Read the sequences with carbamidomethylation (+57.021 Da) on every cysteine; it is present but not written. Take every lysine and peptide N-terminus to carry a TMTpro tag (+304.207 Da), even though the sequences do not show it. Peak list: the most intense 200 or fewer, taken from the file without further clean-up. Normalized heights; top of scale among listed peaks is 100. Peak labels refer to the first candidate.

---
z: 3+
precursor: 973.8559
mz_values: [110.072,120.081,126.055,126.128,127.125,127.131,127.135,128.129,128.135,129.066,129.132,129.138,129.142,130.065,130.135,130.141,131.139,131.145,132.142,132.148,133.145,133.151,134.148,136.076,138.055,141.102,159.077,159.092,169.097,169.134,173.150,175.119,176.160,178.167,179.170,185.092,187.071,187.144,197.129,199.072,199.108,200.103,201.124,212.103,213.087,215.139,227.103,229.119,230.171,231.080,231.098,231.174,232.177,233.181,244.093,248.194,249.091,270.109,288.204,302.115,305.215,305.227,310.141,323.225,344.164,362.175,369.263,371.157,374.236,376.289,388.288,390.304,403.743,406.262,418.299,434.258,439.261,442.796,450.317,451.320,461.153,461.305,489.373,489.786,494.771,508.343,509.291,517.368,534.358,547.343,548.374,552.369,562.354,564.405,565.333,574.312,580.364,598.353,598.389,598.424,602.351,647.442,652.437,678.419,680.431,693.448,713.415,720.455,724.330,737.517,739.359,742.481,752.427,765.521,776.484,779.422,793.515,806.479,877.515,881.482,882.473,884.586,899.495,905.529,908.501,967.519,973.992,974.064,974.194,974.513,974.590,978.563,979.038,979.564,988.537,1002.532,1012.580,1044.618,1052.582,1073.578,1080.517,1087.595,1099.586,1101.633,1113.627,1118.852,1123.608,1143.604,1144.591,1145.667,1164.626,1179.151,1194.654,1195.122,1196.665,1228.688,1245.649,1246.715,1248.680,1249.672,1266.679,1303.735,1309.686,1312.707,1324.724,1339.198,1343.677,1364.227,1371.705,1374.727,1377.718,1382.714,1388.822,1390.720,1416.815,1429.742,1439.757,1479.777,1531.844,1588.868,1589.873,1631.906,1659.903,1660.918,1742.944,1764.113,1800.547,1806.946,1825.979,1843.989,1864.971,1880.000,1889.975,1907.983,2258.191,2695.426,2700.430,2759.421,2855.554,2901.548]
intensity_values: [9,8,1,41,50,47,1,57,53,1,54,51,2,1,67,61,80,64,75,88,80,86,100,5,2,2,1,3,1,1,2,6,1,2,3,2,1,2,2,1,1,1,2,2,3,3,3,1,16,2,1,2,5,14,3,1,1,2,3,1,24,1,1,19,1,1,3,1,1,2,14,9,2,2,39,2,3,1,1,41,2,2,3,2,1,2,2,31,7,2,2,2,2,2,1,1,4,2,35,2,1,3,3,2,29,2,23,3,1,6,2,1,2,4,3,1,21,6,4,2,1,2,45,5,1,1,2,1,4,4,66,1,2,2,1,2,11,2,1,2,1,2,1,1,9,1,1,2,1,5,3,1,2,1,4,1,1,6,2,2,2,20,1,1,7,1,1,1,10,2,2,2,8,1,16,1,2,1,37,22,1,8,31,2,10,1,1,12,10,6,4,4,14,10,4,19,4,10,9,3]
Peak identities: 134.15 is tag reporter, 132.15 is tag reporter, 133.15 is tag reporter, 133.15 is tag reporter, 131.14 is tag reporter, 132.14 is tag reporter, 130.14 is tag reporter, 131.15 is tag reporter, 130.14 is tag reporter, 128.13 is tag reporter, 129.13 is tag reporter, 128.14 is tag reporter, 129.14 is tag reporter, 127.13 is tag reporter, 127.13 is tag reporter, 899.50 is y4, 126.13 is tag reporter, 451.32 is y1, 1531.84 is b8, 598.39 is y2, 1659.90 is b10, 305.22 is tag ion, 713.42 is y3, 1588.87 is b9, 1303.74 is b6, 1416.82 is b7, 1889.98 is b12-18, 1806.95 is b11, 1012.58 is y5, 1742.94 is b11-64, 1371.71 is y9-17, 1907.98 is b12, 1113.63 is y6, 1388.82 is a7, 1631.91 is a10, 120.08 is F immonium, 1324.72 is y9-64, 737.52 is b1, 1843.99 is b12-64, 1246.72 is b5, 1145.67 is b4, 2258.19 is b15-64, 1196.67 is y7-64, 1880.00 is a12, 244.09 is internal-DGA, 159.09 is W immonium, 215.14 is internal-TI, 369.26 is b1^2+, 1044.62 is b3, 1439.76 is y10-64, 881.48 is y4-18, 884.59 is b2, 231.08 is internal-M[Oxidation]T-18, 197.13 is internal-TI-18, 1002.53 is b13-17^2+, 187.14 is internal-TI-28, 1660.92 is b10 M+1, 129.14 is tag reporter, 201.12 is internal-ID-28, 127.14 is tag reporter, 882.47 is y4-17, 129.07 is internal-GA, 442.80 is b2^2+, 1589.87 is b9 M+1, 229.12 is internal-ID, 159.08 is internal-TG, 344.16 is internal-M[Oxidation]TI-18, 249.09 is internal-M[Oxidation]T, 302.12 is internal-WD, 362.18 is internal-M[Oxidation]TI
Proposed sequence: KFCTTGIDGAM[Oxidation]TIWDFK (prob. 99%)
Mods: oxidation on M11
Elemental formula: C114[13C]21H210N24[15N]6O36S2
Precursor mass error: -1.1 ppm
Backbone bonds with an ion: 16 of 16
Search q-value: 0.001
Source protein: Actin-related protein 2/3 complex subunit (ARPC1A, A0A9F2R2U7)

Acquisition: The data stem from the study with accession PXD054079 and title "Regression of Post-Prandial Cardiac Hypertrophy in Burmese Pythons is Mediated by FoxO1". Sample organism: Python bivittatus. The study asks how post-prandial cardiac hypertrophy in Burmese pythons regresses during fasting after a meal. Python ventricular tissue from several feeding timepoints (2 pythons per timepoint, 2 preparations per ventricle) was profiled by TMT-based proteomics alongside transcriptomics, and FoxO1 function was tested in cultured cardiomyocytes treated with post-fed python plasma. The sample: material: heart ventricle tissue; mixed: pooled feeding timepoints (TMT multiplex). The peptides come from proteins digested with trypsin. What were the spectra measured on? Q Exactive HF-X. Fragments with a clear isotope pattern were recalculated as singly charged ions.